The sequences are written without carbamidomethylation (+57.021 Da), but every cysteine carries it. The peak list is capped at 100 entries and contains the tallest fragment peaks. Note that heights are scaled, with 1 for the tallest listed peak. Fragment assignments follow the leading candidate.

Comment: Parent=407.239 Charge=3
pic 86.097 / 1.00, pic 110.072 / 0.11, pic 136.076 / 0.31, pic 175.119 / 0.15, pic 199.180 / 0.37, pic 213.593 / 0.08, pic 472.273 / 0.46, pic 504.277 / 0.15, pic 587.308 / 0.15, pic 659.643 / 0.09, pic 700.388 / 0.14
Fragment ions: {"imm(L/I)": 86.097, "imm(H)": 110.072, "y1": 175.119, "y9++": 504.277, "y5": 587.308, "y6": 700.388}
Best candidate: IVHLGLGAFHR
Assignment confidence: strong, 90%
Theoretical neutral mass: 1218.6986 Da
Cleavages seen: 4 of 10
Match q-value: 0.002
Measured neutral mass: 1218.695 Da
Order taken from the database: I1-V2, H3-G5, G7-H10

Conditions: This sample is of Microbacterium sp. origin. Recorded for this sample: strain: Viu2A. Protein cleavage by trypsin. Note that the instrument was Q Exactive HF.